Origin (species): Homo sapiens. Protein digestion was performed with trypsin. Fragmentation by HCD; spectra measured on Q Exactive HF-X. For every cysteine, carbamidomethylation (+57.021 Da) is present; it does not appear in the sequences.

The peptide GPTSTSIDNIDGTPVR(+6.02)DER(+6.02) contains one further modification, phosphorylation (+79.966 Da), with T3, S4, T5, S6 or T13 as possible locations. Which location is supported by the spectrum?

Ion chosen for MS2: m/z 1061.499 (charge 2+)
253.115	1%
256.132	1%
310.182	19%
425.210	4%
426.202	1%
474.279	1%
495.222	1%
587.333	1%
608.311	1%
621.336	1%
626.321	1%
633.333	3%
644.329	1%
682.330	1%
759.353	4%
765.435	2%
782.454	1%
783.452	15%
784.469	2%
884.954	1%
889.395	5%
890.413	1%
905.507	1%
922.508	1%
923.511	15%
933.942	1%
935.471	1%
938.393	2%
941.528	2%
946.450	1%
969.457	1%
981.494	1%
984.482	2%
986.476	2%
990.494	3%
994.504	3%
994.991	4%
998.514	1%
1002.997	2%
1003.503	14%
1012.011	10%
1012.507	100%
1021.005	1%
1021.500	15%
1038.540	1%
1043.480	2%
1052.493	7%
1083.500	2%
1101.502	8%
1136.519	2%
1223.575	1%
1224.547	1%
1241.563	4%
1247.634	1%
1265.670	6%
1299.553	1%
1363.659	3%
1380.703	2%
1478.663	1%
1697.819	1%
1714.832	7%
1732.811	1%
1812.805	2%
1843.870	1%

With the modification at T13, the peptide reads GPTSTSIDNIDGT(+79.97)PVR(+6.02)DER(+6.02). The fragment evidence, b8 at 759.353, y8 at 1021.500 and b11 at 1101.502, agrees with T13 but not with S6. Take b8 at 759.353, y8 at 1021.500 and b11 at 1101.502: this evidence fits T13 and not T5. ion(s): b8 at 759.353, y8 at 1021.500 and b11 at 1101.502 | fits: T13 | does not fit: S4.

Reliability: almost certain, 99%
Labelled peaks:
m/z 256.132: b3
m/z 310.182: y2
m/z 425.210: y3
m/z 426.202: b5-H2O
m/z 474.279: internal PVR(+6.02)D
m/z 587.333: y4
m/z 626.321: b7-H2O
m/z 633.333: y11-H3PO4++
m/z 644.329: b7
m/z 682.330: y11++
m/z 759.353: b8
m/z 765.435: y6-H2O
m/z 783.452: y6
m/z 884.954: y16-H3PO4++
m/z 890.413: y15++
m/z 923.511: y8-H3PO4
m/z 933.942: y16++
m/z 935.471: y17-H3PO4++
m/z 946.450: y7-H2O
m/z 969.457: b10-NH3
m/z 986.476: b10
m/z 1012.507: p-H3PO4++
m/z 1021.500: y8
m/z 1038.540: y9-H3PO4
m/z 1052.493: p-H2O++
m/z 1083.500: b11-H2O
m/z 1101.502: b11
m/z 1136.519: y9
m/z 1241.563: b13-H3PO4
m/z 1265.670: y11-H3PO4
m/z 1363.659: y11
m/z 1380.703: y12-H3PO4
m/z 1478.663: y12
m/z 1714.832: b17-H3PO4
m/z 1812.805: b17
m/z 1843.870: b18-H3PO4